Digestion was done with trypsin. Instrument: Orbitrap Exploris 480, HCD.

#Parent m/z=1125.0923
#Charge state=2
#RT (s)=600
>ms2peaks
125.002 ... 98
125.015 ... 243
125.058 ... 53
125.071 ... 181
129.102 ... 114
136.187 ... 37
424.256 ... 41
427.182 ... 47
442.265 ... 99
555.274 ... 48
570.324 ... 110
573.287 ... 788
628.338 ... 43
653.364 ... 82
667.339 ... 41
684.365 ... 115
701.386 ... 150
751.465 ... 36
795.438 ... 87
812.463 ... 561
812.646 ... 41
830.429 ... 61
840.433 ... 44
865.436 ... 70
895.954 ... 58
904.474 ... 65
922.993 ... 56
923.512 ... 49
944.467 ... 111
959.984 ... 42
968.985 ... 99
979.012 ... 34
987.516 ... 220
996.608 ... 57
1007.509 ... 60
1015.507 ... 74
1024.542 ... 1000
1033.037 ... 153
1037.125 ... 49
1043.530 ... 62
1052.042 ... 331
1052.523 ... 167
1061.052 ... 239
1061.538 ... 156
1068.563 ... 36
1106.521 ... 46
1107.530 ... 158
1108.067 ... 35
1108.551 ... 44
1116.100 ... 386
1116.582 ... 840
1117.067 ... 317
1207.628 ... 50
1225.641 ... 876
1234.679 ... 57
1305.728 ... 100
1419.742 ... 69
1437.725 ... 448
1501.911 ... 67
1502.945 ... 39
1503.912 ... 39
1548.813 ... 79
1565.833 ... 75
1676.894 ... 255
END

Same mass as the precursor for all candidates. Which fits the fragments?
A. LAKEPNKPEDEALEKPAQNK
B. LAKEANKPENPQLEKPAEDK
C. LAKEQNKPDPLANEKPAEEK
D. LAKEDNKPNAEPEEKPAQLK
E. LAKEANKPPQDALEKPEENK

C
Compare the matched b and y ions: 7 for A, 6 for B, 27 for C, 7 for D and 6 for E.

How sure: almost certain, 99%
What each peak is: 573.29 is y5+, 701.39 is y6+, 830.43 is y7+, 944.47 is y8+, 1015.51 is y9+, 1225.64 is y11+, 1437.73 is y13+, 1565.83 is y14+, 840.43 is y15++, 904.47 is y16++, 968.99 is y17++, 1033.04 is y18++, 1068.56 is y19++, 442.27 is b4+, 570.32 is b5+, 684.37 is b6+, 812.46 is b7+, 1024.54 is b9+, 1234.68 is b11+, 1305.73 is b12+, 653.36 is b12++, 1419.74 is b13+, 1548.81 is b14+, 1676.89 is b15+, 922.99 is b17++, 987.52 is b18++, 1052.04 is b19++, 129.10 is y1-H2O+, 555.27 is y5-H2O+, 1207.63 is y11-H2O+, 895.95 is y16-NH3++, 959.98 is y17-H2O++, 424.26 is b4-H2O+, 667.34 is b6-NH3+, 795.44 is b7-NH3+, 1007.51 is b9-NH3+, 979.01 is b18-NH3++, 1043.53 is b19-NH3++, 1116.10 is prec-H2O++, 1116.58 is prec-NH3++, 427.18 is internal-PAEE